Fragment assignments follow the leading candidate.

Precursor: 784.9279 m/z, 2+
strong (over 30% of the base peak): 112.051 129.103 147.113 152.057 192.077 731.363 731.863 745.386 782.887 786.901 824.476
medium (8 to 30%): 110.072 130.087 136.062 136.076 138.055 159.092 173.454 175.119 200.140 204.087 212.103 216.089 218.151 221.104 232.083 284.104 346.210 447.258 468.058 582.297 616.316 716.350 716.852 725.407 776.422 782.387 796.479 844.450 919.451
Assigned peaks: 147.113 y1; 218.151 y2; 346.210 y4; 447.258 y5; 745.386 y8; 844.450 y9; 725.407 b8; 824.476 b9; 129.103 y1-H2O; 130.087 y1-NH3; 200.140 y2-H2O; 796.479 a9; 776.422 parent-NH3^2+
Proposed sequence: ARAGAANIVPNSTGAAK
Conf.: good
PTMs: none
Calculated monoisotopic mass: 1567.8431 Da
Share of listed intensity explained: 37%
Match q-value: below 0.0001
Observed mass: 1567.841 Da

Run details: Conditions of this sample: organism: mouse cecal microbiota; treatment: 100% U-13C glucose labelling; medium: deoxygenated M9 medium with 0.3 g/L sodium thioglycolate; setting: anaerobic incubation. The protease here was trypsin. MS instrument: Orbitrap Fusion Lumos | fragmentation: HCD.